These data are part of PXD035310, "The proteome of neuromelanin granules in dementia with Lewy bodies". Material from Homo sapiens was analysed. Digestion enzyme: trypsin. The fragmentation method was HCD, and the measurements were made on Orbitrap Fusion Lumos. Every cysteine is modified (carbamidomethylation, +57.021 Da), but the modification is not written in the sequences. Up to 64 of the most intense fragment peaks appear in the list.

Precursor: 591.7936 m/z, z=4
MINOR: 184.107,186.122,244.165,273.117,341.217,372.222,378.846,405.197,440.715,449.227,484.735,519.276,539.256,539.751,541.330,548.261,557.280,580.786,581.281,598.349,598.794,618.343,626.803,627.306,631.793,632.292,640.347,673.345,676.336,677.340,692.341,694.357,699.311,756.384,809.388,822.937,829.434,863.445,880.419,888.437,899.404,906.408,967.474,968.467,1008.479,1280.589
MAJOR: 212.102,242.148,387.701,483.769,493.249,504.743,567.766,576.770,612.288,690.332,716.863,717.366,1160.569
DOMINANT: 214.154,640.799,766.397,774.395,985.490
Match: REHASIDAQSGAGVPNPSTSASPK (confident, 99%)
Modified residues: none
Calculated mass: 2363.1466 Da
Matched intensity: 59%
Backbone bonds with an ion: 14 of 23
Source protein: NAD-dependent protein deacetylase sirtuin-2 (SIRT2, Q8IXJ6)
Measured neutral mass: 2363.145 Da
Residues the ladder does not order: R1-S5, S18-S22, P23-K24
Peak labels: 184.107 PN-CO internal; 212.102 PN internal; 244.165 y2; 273.117 QSG internal; 387.701 y8++; 405.197 b7++; 440.715 b8++; 484.735 y10-NH3++; 493.249 y10++; 504.743 b9++; 539.256 b10-H2O++; 539.751 b10-NH3++; 548.261 b10++; 567.766 b11-H2O++; 576.770 b11++; 581.281 b5; 612.288 b12++; 626.803 y14-NH3++; 627.306 y14-NH3++ iso1; 631.793 b13-H2O++; 632.292 b13-NH3++; 640.799 b13++; 677.340 y7; 690.332 b14++; 694.357 b6; 756.384 y8-H2O; 774.395 y8; 809.388 b7; 880.419 b8; 888.437 y9; 967.474 y10-H2O; 968.467 y10-NH3; 985.490 y10; 1008.479 b9; 1280.589 b13